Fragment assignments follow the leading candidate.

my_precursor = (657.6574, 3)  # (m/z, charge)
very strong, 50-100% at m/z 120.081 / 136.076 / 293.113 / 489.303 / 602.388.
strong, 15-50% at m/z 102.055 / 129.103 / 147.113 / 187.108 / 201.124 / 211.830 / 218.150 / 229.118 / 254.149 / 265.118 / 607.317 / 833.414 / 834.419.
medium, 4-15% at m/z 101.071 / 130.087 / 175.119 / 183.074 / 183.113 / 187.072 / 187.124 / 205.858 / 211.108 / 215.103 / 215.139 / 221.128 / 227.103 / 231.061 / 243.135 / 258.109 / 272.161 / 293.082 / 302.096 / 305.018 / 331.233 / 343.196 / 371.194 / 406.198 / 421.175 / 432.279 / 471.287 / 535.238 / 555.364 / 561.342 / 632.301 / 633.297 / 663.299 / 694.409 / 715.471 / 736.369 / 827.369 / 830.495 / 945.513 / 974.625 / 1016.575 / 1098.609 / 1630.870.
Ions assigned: 147.113 y1, 218.150 y2, 331.233 y3, 432.279 y4, 489.303 y5, 602.388 y6, 715.471 y7, 830.495 y8, 945.513 y9, 1016.575 y10, 293.113 b2, 406.198 b3, 535.238 b4, 663.299 b5, 129.103 y1-H2O, 130.087 y1-NH3, 201.124 y2-NH3, 471.287 y5-H2O, 265.118 a2, 187.072 AD internal, 215.139 TL internal, 229.118 DI internal, 231.061 DD internal, 243.135 EL internal, 254.149 IGT-H2O internal, 258.109 EQ internal, 272.161 IGT internal, 302.096 ADD internal, 343.196 GTLA internal, 371.194 LEQ internal, 101.071 imm(Q), 102.055 imm(E), 136.076 imm(Y)
Hits:
  YELEQYEADDIIGTLAK, probability 0.99
Mass error: -0.9 ppm | Intensity explained: 64% | Bonds covered: 14 of 16 | Taxon: Bacillus subtilis | Measured neutral mass: 1969.950 Da | Residues the ladder does not order: Y1-E2, Y6-E7

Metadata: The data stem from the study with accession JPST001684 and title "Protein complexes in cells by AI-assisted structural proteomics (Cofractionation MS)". This sample is of Bacillus subtilis subsp. subtilis str. 168 origin. Recorded for this sample: strain: 168. Peptides were generated by digestion with trypsin. Analysis was carried out on Q Exactive.